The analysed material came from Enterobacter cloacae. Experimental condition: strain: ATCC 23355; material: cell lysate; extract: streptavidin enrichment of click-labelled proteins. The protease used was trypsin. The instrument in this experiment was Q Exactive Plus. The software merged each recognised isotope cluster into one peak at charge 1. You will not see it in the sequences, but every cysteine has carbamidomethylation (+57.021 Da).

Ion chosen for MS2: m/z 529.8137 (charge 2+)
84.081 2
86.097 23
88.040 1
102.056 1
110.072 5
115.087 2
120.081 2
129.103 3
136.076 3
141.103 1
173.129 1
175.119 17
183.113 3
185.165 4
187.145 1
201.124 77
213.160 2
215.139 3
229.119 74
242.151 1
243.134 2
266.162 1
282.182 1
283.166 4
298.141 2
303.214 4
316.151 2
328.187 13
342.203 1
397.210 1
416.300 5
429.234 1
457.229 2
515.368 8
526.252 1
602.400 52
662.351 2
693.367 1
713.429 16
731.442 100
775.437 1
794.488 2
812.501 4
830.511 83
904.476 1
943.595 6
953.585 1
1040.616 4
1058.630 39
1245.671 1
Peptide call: DLVESVLKR [99%]
Modifications: none; Calculated mass: 1057.6132 Da; Matched intensity: 86%; Cleavages seen: 8 of 8; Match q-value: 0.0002; Protein match: Isoleucine--tRNA ligase (ileS, A0A7H8U9I7); Location: 276-284; Protein's organism: Enterobacter cloacae; Precursor neutral mass: 1057.613 Da
Marked peaks: 84.081 is K-NH3 immonium; 86.097 is L/I immonium; 88.040 is a1; 102.056 is E immonium; 175.119 is y1; 185.165 is internal-LV-CO; 201.124 is a2; 213.160 is internal-LV; 229.119 is b2; 298.141 is internal-VES-H2O; 303.214 is y2; 316.151 is internal-VES; 328.187 is b3; 342.203 is internal-LVE; 416.300 is y3; 429.234 is a4; 457.229 is b4; 515.368 is y4; 526.252 is b5-H2O; 602.400 is y5; 713.429 is y6-H2O; 731.442 is y6; 812.501 is y7-H2O; 830.511 is y7; 943.595 is y8